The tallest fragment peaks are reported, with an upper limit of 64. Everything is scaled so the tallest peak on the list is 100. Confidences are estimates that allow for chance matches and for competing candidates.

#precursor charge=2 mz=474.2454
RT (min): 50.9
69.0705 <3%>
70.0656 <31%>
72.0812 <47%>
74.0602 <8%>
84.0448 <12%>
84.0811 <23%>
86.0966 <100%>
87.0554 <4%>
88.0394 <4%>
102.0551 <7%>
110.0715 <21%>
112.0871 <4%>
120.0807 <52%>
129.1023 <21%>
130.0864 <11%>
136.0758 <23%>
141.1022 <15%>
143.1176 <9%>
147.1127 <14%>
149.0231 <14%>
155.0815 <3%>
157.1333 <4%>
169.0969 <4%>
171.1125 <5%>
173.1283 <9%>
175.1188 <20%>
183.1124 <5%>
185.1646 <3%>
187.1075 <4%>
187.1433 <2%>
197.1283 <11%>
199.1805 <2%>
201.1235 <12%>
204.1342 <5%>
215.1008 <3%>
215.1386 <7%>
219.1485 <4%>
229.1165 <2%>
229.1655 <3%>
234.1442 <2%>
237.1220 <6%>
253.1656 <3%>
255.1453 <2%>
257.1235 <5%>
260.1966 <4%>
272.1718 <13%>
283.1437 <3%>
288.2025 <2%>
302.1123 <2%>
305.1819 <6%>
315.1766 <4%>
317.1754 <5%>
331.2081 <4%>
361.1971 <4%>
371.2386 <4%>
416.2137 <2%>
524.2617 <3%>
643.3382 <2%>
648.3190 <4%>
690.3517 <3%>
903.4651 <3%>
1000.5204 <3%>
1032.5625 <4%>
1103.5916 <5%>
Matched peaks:
147.1127,y1 +K
204.1342,y2 +G
305.1819,y3 +T
648.3190,y6 +DVE
129.1023,y1-H2O
130.0864,y1-NH3
187.1075,y2-NH3
416.2137,y4-H2O
272.1718,a2
72.0812,imm. V
74.0602,imm. T
84.0448,imm. E-H2O
84.0811,imm. K-NH3
86.0966,imm. L/I
88.0394,imm. D
102.0551,imm. E
Peptide matches: {"IWDVETGK": 0.95}
PTMs: none
Molecular formula: C43H66N10O14
Precursor mass error: +0.3 ppm
Backbone bonds with an ion: 4 of 7
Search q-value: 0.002
Organism: Schistosoma mansoni
Precursor neutral mass: 946.476 Da
Order not fixed by the main ion series: I1-W2, D3-E5

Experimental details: The sample comes from Schistosoma mansoni. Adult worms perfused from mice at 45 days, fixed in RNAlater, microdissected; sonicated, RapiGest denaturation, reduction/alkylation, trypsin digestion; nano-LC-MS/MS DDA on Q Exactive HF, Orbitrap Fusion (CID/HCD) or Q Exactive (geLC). Cleaved with trypsin.